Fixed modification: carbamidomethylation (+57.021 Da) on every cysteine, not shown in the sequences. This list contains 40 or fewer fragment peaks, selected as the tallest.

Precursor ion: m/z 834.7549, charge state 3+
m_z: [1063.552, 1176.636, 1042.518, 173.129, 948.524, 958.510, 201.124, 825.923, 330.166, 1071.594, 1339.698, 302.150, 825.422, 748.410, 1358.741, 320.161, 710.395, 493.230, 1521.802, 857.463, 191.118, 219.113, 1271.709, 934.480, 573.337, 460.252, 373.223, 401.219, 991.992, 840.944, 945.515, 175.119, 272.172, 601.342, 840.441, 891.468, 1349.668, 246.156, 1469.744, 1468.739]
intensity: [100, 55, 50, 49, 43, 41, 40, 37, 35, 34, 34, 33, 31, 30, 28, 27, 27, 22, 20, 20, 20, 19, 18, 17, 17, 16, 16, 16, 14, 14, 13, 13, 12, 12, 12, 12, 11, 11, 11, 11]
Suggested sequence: FATVTDSTSAYSSLLTFHLSTPR
Confidence: 99%
PTMs: none
Cleavages seen: 18 of 22
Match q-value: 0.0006
Source protein: Inhibin beta E chain (INHBE, P58166)
Position in protein: 95-117
Taxon: Homo sapiens
Precursor neutral mass: 2501.243 Da
Specificity: one end was not made by the enzyme
Fragment annotation:
TV-CO internal 173.129
y1 175.119
a2 191.118
TV internal 201.124
b2 219.113
y2 272.172
b3-H2O 302.150
b3 320.161
y3 373.223
b4-H2O 401.219
y4 460.252
y5 573.337
y6 710.395
y15 2+ 840.441
y15 2+ 13C 840.944
y7 857.463
y17 2+ 934.480
y8 958.510
y18 2+ 991.992
y19 2+ 1042.518
y9 1071.594
y11 1271.709
y12 1358.741
y13 1521.802

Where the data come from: Material from Homo sapiens was analysed. The protease used was trypsin. Data were collected with HCD fragmentation on Orbitrap Fusion Lumos.